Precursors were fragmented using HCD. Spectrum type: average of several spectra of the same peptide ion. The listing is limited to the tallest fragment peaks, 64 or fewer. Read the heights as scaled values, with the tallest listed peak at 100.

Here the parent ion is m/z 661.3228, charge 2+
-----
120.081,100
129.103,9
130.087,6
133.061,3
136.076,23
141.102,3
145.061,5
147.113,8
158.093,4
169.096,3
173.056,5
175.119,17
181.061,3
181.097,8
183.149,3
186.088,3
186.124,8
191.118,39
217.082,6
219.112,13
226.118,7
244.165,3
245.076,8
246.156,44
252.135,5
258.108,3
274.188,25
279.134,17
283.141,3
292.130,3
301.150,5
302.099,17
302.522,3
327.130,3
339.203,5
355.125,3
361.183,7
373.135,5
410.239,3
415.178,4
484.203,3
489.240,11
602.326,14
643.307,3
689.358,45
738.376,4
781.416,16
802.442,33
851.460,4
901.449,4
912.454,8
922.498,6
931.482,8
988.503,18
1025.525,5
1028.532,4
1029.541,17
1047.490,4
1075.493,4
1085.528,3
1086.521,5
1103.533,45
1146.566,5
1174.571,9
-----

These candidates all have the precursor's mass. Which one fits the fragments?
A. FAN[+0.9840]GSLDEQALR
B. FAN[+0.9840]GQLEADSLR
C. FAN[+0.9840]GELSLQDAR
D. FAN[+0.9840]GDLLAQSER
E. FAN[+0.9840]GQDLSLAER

Selected: C, FAN[+0.9840]GELSLQDAR. Per candidate, the matched b and y ions number 6 for A, 6 for B, 12 for C, 6 for D and 6 for E.

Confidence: 0.99
Explained peaks: y(1)+ (175.119), y(2)+ (246.156), y(3)+ (361.183), y(4)+ (489.240), y(5)+ (602.326), y(6)+ (689.358), y(7)+ (802.442), y(8)+ (931.482), y(9)+ (988.503), y(10)+ (1103.533), y(11)+ (1174.571), b(2)+ (219.112), y(1)-NH3+ (158.093), y(10)-H2O+ (1085.528), a(2)+ (191.118), N[+0.9840]G-CO internal (145.061), N[+0.9840]G internal (173.056), N[+0.9840]GE internal (302.099), AN[+0.9840]GE internal (373.135), N[+0.9840]GEL internal (415.178), imm(F) (120.081)